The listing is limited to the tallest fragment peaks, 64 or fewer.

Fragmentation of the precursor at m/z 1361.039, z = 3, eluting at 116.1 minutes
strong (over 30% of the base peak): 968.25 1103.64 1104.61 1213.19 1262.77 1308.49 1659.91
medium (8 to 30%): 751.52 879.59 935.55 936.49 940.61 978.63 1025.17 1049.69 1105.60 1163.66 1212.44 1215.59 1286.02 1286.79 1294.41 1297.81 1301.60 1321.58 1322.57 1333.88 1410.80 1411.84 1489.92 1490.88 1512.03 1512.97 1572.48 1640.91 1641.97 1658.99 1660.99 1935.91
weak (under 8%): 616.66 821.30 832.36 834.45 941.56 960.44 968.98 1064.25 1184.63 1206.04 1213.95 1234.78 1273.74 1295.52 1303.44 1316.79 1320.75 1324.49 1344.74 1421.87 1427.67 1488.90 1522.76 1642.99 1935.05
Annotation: 935.55 [y(6)], 1103.64 [y(8) +PA], 616.66 [y(9)^2 +Q], 1344.74 [y(10) +L], 1935.05 [y(15)], 968.25 [y(15)^2], 1163.66 [y(18)^2 +DYL], 1212.44 [y(19)^2 +P], 1286.02 [y(20)^2 +F], 1522.76 [y(24)^2], 940.61 [b(6)], 1184.63 [b(8) +PF], 1297.81 [b(9) +L], 1410.80 [b(10) +L], 1658.99 [b(12) +TF], 1489.92 [b(23)^2], 1659.91 [y(13)-18], 1640.91 [b(12)-18], 1286.79 [b(20)-18^2], 936.49 [y(6) isotope], 941.56 [b(6) isotope], 1104.61 [y(8) isotope], 1660.99 [y(13)-18 isotope], 1935.91 [y(15) isotope]
Possible sequences:
#1 [TMTpro]-LGSNTYPFLLTFPDYLPC[Carbamidomethyl]SVM[Oxidation]LQPAPQDSGK[TMTpro] | fairly confident, 90%
Modified residues: a TMTpro tag on the N-terminus, carbamidomethylation on C18, oxidation on M21 and a TMTpro tag on K31
Elemental formula: C174[13C]14H288N38[15N]4O54S2
Calculated mass: 4080.0874 Da
Intensity explained: 44%
Backbone bonds with an ion: 13 of 30
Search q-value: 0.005
Protein: S-arrestin (SAG, P10523)
Order not fixed by the main ion series: L1-Y6, D14-L16, P17-M21, P24-A25, P26-K31

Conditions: Material from Homo sapiens was analysed. Conditions of this sample: material: retina (macular punch inferior to fovea); mixed in multiplex: post-mortem interval 12 h and 18 h, 7 donors; fraction: high pH fraction 40% acetonitrile. Enzyme used for proteolysis: trypsin. MS/MS on Orbitrap Eclipse, fragmentation by CID. Expect fragment mass errors of up to 0.5 m/z.